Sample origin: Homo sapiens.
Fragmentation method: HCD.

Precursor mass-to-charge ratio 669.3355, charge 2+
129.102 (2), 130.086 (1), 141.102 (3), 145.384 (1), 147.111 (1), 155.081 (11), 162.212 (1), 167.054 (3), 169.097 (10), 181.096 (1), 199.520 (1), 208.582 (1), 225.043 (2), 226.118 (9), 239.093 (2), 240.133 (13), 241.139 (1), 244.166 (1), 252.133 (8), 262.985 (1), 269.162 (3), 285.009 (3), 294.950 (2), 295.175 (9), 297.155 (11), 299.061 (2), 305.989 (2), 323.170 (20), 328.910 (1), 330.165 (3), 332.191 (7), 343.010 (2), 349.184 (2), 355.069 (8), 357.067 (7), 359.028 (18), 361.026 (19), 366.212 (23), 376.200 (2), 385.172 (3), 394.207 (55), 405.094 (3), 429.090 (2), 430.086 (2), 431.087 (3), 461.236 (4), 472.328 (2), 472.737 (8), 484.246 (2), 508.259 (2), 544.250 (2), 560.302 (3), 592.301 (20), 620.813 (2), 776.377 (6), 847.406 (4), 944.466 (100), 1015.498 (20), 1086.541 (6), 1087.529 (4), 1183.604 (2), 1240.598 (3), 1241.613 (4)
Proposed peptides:
#1 PGPAAPASEVEGQK	firm
Mods: none
Monoisotopic mass: 1336.6623 Da
Error: -4.4 ppm
Explained intensity: 76%
Source protein: C-Jun-amino-terminal kinase-interacting protein 3 (MAPK8IP3, Q9UPT6)
Residues: 1265-1278
Order not fixed by the main ion series: S8-E9, G12-Q13
What each peak is: 147.111 y1+ | 332.191 y3+ | 461.236 y4+ | 560.302 y5+ | 776.377 y7+ | 847.406 y8+ | 944.466 y9+ | 472.737 y9++ | 1015.498 y10+ | 508.259 y10++ | 1086.541 y11+ | 1183.604 y12+ | 592.301 y12++ | 1240.598 y13+ | 620.813 y13++ | 155.081 b2+ | 252.133 b3+ | 323.170 b4+ | 394.207 b5+ | 129.102 y1-H2O+ | 130.086 y1-NH3+ | 376.200 b5-H2O+ | 295.175 a4+ | 366.212 a5+ | 141.102 internal PA-CO | 169.097 internal PA | 226.118 internal GPA | 240.133 internal PAA | 297.155 internal GPAA | 385.172 internal PASE